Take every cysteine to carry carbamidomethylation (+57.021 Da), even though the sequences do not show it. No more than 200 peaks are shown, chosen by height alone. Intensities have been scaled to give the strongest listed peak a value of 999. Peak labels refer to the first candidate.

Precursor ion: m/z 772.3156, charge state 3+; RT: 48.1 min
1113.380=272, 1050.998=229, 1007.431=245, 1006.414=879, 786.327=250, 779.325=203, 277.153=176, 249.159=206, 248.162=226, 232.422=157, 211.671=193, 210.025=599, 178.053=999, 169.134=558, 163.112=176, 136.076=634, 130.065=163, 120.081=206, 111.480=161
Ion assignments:
mz,ion
136.076,imm. Y
248.162,y2
249.159,a2
277.153,b2
786.327,y6
1006.414,y8
1113.380,b10
What it could be:
- YLSCADCDAGPVGYYDMETK (prob. 0.90)
Modified residues: only the fixed ones; Precursor error: +0.9 ppm; Explained intensity: 40%; Bonds covered: 5 of 19; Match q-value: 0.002; Residues the ladder does not order: Y1-L2, S3-G10, P11-V12, G13-Y14, Y15-E18, T19-K20

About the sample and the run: Enzyme: trypsin. Instrument: Q Exactive; fragmentation: HCD.